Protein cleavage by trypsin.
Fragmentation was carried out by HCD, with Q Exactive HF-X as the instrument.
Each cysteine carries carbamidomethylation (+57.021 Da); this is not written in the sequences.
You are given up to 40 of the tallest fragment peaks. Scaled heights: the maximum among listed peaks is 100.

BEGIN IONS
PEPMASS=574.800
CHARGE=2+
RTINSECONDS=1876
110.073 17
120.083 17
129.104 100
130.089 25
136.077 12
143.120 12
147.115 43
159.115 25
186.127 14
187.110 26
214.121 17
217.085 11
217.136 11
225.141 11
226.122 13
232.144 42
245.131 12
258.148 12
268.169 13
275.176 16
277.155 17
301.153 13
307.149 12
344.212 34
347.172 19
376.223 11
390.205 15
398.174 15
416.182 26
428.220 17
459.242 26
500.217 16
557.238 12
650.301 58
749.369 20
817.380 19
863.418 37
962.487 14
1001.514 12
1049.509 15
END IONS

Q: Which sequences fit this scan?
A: VSVNVGNTACK [near certain]

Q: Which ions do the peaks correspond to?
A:
mz,ion
129.104,y1-H2O
650.301,y6
147.115,y1
863.418,y8
187.110,b2
159.115,a2
130.089,y1-NH3
749.369,y7
1049.509,y10
962.487,y9
268.169,b3-H2O
301.153,SVN internal
307.149,y2

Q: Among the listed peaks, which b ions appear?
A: b2.